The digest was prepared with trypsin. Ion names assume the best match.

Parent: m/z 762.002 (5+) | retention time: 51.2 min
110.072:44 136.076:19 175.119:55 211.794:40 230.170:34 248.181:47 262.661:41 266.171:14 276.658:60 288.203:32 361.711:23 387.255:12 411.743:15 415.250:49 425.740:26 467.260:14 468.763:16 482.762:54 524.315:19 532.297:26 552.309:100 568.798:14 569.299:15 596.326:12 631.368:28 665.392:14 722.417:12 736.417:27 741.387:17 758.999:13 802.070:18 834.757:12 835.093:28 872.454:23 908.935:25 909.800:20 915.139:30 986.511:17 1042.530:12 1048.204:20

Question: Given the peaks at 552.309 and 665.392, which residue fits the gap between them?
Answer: The difference is 113.083, which corresponds to leucine or isoleucine (L/I), residue mass 113.084.

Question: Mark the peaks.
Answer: 552.309 b3 | 276.658 b3++ | 175.119 y1 | 482.762 b7++ | 415.250 b2 | 110.072 Imm-H | 230.170 tag ion | 288.203 y2 | 915.139 y21+++ | 835.093 y19+++ M+1 | 736.417 y6 | 425.740 b6++ | 532.297 b8++ | 908.935 y15++ | 872.454 y20+++ | 361.711 b5++ | 524.315 a3 | 569.299 y9++ M+1 | 665.392 b4 | 568.798 y9++ | 834.757 y19+++ | 596.326 b9++ | 722.417 b5 | 387.255 a2

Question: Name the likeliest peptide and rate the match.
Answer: (tmt)-NAHIGQNVQIVNK(tmt)DHVEEADREDLGFMIR - 99%

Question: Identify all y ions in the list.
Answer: y1, y2, y6, y9, y15, y19, y20 and y21.

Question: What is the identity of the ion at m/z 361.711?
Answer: m/z 361.711 is labelled b5++, which refers to the first 5 residues (NAHIG), charge 2+.